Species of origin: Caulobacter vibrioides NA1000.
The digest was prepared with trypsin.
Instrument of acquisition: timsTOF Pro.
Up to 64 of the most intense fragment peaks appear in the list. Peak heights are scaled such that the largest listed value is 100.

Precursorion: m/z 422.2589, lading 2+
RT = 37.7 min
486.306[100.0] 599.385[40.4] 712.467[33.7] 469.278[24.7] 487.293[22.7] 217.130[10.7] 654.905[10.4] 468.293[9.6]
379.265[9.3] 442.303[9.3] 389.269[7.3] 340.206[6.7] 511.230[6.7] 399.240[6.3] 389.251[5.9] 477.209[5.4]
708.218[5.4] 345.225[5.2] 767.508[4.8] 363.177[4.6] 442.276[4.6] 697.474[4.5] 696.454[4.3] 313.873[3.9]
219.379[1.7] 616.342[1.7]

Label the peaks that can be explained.
y3 = 389.251, y4 = 486.306, y5 = 599.385, y6 = 712.467, y4-H2O = 468.293, y4-NH3 = 469.278, b3-H2O = 340.206

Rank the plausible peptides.
1. MLLPTLR	0.99

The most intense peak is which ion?
m/z 486.306 is assigned as y4, that is, the last 4 residues (PTLR), charge 1+.